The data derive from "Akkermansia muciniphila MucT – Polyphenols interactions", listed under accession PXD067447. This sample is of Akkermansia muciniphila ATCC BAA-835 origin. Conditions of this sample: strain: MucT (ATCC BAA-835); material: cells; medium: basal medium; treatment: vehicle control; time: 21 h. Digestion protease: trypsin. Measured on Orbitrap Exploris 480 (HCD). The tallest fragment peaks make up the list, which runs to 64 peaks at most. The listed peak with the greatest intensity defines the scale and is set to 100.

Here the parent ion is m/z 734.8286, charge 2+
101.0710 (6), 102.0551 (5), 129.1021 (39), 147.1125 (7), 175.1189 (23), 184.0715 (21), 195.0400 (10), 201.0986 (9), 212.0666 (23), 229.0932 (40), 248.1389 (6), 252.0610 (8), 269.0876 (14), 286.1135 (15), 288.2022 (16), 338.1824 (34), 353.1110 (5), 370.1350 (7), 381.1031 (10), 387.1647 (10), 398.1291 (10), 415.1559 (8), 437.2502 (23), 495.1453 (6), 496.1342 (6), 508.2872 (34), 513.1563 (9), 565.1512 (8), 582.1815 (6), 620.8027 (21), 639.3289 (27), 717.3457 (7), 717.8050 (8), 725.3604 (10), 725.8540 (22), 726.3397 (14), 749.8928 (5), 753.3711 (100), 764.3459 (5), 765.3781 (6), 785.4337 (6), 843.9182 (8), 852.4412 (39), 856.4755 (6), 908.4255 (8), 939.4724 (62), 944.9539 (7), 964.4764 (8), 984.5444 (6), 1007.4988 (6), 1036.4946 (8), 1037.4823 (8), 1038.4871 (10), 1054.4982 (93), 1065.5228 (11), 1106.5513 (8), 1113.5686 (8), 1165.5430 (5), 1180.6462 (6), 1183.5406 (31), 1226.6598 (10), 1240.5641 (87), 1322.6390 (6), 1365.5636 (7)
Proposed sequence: NNGEDSVNMAVYR
Match confidence: 0.99
Calculated monoisotopic mass: 1467.6412 Da
Share of listed intensity explained: 64%
Bond coverage: 11 of 12
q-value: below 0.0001
Protein: Transporter, hydrophobe/amphiphile efflux-1 (HAE1) family (Amuc_2030, B2UP69)
Organism: Akkermansia muciniphila
Stretches of unproven order: none
Peaks accounted for: 102.0551 E immonium, 175.1189 y1+, 201.0986 a2+, 212.0666 b2-NH3+, 229.0932 b2+, 269.0876 b3-NH3+, 286.1135 b3+, 338.1824 y2+, 387.1647 a4+, 398.1291 b4-NH3+, 415.1559 b4+, 437.2502 y3+, 508.2872 y4+, 513.1563 b5-NH3+, 639.3289 y5+, 753.3711 y6+, 852.4412 y7+, 939.4724 y8+, 1036.4946 y9-H2O+, 1054.4982 y9+, 1183.5406 y10+, 1240.5641 y11+